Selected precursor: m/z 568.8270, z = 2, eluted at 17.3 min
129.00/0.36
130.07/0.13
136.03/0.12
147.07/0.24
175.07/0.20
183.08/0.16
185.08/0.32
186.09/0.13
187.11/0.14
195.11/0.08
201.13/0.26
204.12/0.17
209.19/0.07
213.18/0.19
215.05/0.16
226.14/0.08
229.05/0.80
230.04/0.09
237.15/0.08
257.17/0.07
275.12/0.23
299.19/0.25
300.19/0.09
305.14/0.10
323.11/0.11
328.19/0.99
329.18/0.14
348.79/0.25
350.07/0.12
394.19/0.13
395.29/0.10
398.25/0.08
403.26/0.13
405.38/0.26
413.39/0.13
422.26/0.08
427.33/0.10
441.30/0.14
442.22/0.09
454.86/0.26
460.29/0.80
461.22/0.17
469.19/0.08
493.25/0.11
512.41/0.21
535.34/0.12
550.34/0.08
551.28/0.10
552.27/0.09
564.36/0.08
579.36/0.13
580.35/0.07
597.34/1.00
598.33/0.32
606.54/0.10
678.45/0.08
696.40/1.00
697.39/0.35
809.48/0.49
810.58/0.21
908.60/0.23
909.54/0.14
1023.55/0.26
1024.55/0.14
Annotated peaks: y1 (147.07); y2 (204.12); y3 (275.12); y4 (403.26); y5 (460.29); y6 (597.34); y6^2 (299.19); y7 (696.40); y7^2 (348.79); y8 (809.48); y8^2 (405.38); y9 (908.60); y9^2 (454.86); y10 (1023.55); b2 (229.05); b3 (328.19); b4 (441.30); y2-17 (187.11); y3-18 (257.17); a2 (201.13); y5 13C (461.22); y6 13C (598.33); y7 13C (697.39); y8 13C (810.58); y9 13C (909.54); y10 13C (1024.55)
Peptide matches:
* IDVIVHGQAGK 99%
PTMs: none; Formula: C50H85N15O15; Precursor error: +3.9 ppm; Observed mass: 1135.639 Da; Order not fixed by the main ion series: none

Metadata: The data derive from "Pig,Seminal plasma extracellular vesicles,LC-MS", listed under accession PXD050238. Source species: Sus scrofa domesticus. The digesting enzyme was trypsin. For these measurements the instrument was Orbitrap Fusion and fragmentation was done by HCD. Expect fragment mass errors of up to 0.5 m/z.